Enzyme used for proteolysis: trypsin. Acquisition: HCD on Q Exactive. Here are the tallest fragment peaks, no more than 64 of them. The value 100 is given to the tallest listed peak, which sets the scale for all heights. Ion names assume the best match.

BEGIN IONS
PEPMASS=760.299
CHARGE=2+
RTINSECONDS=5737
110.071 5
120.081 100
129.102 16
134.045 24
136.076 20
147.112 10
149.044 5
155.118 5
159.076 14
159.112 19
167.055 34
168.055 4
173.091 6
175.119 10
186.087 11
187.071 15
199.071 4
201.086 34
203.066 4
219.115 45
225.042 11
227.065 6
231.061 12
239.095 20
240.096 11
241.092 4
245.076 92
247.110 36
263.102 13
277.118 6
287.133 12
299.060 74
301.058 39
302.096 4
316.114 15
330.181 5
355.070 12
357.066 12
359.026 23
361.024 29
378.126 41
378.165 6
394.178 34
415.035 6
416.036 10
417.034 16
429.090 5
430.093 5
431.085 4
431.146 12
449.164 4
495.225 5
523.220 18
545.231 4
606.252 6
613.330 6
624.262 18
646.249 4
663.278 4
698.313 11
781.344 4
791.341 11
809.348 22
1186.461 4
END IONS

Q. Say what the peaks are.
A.
134.045 y1
247.110 b2
394.178 b3
523.220 b4
624.262 b5
809.348 b7
1186.461 b10
245.076 y2-H2O
316.114 y3-H2O
330.181 b3-CH4SO
606.252 b5-H2O
663.278 b6-H2O
791.341 b7-H2O
219.115 a2
495.225 a4
159.076 internal TG
173.091 internal AE-CO
186.087 internal GQ
187.071 internal DA
201.086 internal AE
203.066 internal DD-CO
231.061 internal DD
263.102 internal FD
277.118 internal FE
287.133 internal TGQ
302.096 internal DDA
378.126 internal FDD
378.165 internal FET
449.164 internal FDDA
120.081 immonium F

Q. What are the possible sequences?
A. M[Oxidation]VFETGQFDDAED
Certainty: confident
Other contenders: none close

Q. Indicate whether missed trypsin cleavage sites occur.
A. Zero missed sites.

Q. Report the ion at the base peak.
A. The peak at m/z 120.081 is the ion immonium F, which here means the immonium ion of phenylalanine.